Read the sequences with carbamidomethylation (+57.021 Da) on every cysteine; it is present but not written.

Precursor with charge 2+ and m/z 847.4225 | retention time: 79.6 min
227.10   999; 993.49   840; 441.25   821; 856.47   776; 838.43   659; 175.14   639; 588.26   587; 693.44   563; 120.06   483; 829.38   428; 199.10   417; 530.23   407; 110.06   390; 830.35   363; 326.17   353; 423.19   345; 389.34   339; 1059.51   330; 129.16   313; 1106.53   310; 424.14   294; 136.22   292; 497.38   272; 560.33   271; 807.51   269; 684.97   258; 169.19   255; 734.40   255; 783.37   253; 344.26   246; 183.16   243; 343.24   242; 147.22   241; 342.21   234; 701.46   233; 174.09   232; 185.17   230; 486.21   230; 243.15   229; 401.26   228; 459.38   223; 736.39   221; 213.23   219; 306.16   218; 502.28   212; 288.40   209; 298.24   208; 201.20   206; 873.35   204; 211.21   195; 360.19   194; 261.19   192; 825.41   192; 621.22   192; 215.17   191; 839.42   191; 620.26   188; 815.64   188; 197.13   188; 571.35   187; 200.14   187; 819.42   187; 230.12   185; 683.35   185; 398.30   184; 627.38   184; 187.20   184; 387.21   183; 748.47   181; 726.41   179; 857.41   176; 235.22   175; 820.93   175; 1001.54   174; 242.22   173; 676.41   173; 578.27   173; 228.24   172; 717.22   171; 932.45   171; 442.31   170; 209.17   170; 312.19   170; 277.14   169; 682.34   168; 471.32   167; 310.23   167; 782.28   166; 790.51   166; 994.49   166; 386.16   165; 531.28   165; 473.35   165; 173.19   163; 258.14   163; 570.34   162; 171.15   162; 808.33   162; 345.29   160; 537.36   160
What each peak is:
| m/z | ion |
|---|---|
| 175.14 | y1 +R |
| 459.38 | y4 +GQV |
| 530.23 | y5 +A |
| 693.44 | y6 +Y |
| 856.47 | y7 +Y |
| 993.49 | y8 +H |
| 497.38 | y8++ |
| 1106.53 | y9 +L |
| 627.38 | y10++ +F |
| 684.97 | y11++ +D |
| 734.40 | y12++ +V |
| 227.10 | b2 +(+26)-EA |
| 326.17 | b3 +V |
| 441.25 | b4 +D |
| 588.26 | b5 +F |
| 701.46 | b6 +L |
| 1001.54 | b8 +HY |
| 209.17 | b2-H2O |
| 423.19 | b4-H2O |
| 570.34 | b5-H2O |
| 683.35 | b6-H2O |
| 199.10 | a2 |
| 298.24 | a3 |
| 560.33 | a5 |
| 110.06 | imm(H) |
| 120.06 | imm(F) |
| 136.22 | imm(Y) |
| 442.31 | b4 iso1 |
| 531.28 | y5 iso1 |
| 857.41 | y7 iso1 |
| 994.49 | y8 iso1 |
Best match: (+26)-EAVDFLHYYAGQVR
P(correct): 70%
Not ruled out: something unlisted 30%

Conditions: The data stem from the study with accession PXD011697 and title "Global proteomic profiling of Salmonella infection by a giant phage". Sampled organism(s): Salmonella phage SPN3US. Experimental condition: material: cells; medium: M9CA medium with glucose. Digestion protease: trypsin. Acquisition was done on Orbitrap Fusion Lumos. MS2 resolution: low (0.5 m/z tolerance).